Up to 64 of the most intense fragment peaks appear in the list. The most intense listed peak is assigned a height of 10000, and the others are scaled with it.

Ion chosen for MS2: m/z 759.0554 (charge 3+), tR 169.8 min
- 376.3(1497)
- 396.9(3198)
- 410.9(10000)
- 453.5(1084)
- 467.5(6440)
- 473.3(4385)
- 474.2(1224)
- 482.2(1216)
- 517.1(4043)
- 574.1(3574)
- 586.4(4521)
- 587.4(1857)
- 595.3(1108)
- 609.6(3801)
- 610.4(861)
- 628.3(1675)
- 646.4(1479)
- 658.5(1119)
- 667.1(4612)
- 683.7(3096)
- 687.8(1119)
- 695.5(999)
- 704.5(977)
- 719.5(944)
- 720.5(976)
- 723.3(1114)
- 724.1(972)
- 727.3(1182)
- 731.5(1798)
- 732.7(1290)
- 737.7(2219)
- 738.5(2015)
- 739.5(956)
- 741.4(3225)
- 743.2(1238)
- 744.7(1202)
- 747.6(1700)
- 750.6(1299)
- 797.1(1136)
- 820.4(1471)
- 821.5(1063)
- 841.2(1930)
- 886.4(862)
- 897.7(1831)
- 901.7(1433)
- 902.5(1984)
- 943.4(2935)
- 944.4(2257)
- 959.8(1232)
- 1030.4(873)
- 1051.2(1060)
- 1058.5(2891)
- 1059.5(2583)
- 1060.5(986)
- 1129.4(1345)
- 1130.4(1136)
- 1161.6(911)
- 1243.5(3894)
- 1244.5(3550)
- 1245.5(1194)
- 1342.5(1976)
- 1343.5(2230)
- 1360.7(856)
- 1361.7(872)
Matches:
- (tmt)-QDLPHLVNADGQYLFC(cam)R (confidence 99%)
Modified residues: a TMT 6/10/11-plex tag on the N-terminus and carbamidomethylation on C16; Elemental formula: C98[13C]4H156N27[15N]O29S; Cleavages seen: 14 of 16; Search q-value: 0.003; From protein: Monoglyceride lipase (Mgll, O35678); Position in protein: 17-33; Neutral mass: 2274.144 Da; Cleavage: one end was not made by the enzyme
Ion assignments: 410.9: b5(2+), 467.5: b6(2+), 473.3: b2, 474.2: b2 13C, 482.2: y3, 517.1: b7(2+), 574.1: b8(2+), 586.4: b3, 587.4: b3 13C, 595.3: y4, 609.6: b9(2+), 667.1: b10(2+), 695.5: b11(2+), 750.6: b12-H2O(2+), 797.1: y13(2+), 820.4: b5, 841.2: b13(2+), 886.4: y6, 897.7: b14(2+), 943.4: y7, 944.4: y7 13C, 959.8: y16(2+), 1051.2: b16(2+), 1058.5: y8, 1129.4: y9, 1130.4: y9 13C, 1243.5: y10, 1244.5: y10 13C, 1342.5: y11

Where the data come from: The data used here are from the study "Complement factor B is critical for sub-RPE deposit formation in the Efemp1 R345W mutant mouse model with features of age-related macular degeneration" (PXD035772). The sample was taken from Mus musculus. Proteolysis: trypsin. Which instrument and fragmentation? Orbitrap Fusion Lumos and CID. Low-resolution MS/MS; allow 0.5 m/z on fragment masses.